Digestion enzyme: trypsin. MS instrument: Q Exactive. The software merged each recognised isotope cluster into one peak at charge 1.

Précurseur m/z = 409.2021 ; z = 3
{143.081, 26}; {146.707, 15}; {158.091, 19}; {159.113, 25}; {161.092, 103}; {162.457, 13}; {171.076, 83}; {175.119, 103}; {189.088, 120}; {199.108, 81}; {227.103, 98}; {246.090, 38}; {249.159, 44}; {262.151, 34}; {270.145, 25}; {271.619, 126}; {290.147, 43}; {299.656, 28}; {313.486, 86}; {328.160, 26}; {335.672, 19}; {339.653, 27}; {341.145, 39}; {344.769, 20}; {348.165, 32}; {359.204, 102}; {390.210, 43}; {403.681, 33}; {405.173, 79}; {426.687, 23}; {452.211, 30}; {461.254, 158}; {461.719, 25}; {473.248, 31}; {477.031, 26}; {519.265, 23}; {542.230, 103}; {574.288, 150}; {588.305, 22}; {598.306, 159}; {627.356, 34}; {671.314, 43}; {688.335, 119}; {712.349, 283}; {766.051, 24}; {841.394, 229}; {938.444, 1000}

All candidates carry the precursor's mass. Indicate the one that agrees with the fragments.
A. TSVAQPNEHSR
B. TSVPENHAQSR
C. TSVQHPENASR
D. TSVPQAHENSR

TSVPENHAQSR, choice B. In terms of matched b and y ions, the counts are 5 for A, 10 for B, 5 for C and 6 for D.

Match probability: 0.99
Annotated peaks: 175.119 (y1); 262.151 (y2); 390.210 (y3); 598.306 (y5); 299.656 (y5²⁺); 712.349 (y6); 841.394 (y7); 938.444 (y8); 313.486 (y8³⁺); 519.265 (y9²⁺); 189.088 (b2); 158.091 (y1-NH3); 348.165 (y6-NH3²⁺); 171.076 (b2-H2O); 270.145 (b3-H2O); 161.092 (a2); 199.108 (internal-PE-CO); 227.103 (internal-PE); 341.145 (internal-PEN)